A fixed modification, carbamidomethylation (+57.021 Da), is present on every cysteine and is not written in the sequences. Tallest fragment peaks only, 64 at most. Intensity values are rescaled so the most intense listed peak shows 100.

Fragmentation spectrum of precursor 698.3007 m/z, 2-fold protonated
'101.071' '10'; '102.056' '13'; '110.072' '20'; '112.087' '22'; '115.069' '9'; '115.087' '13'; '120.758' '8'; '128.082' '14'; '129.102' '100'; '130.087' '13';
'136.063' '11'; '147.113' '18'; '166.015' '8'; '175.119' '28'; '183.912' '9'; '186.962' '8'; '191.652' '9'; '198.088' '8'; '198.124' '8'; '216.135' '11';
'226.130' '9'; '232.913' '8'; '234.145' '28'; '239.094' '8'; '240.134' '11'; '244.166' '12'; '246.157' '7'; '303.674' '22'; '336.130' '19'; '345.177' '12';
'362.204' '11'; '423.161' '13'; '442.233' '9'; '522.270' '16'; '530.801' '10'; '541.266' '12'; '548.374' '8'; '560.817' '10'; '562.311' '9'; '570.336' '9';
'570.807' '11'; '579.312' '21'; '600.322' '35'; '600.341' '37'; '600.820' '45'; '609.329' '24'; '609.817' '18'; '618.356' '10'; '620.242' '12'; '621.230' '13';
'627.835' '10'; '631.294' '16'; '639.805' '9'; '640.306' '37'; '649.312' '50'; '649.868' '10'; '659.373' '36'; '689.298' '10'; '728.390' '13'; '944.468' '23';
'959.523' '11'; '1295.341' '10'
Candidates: unidentified
Precursor neutral mass: 1394.587 Da

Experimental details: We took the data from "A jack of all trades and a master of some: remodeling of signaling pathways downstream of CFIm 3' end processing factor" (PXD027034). This one is from Homo sapiens. Conditions of this sample: material: cultured cells (cell line). MS instrument: Q Exactive HF.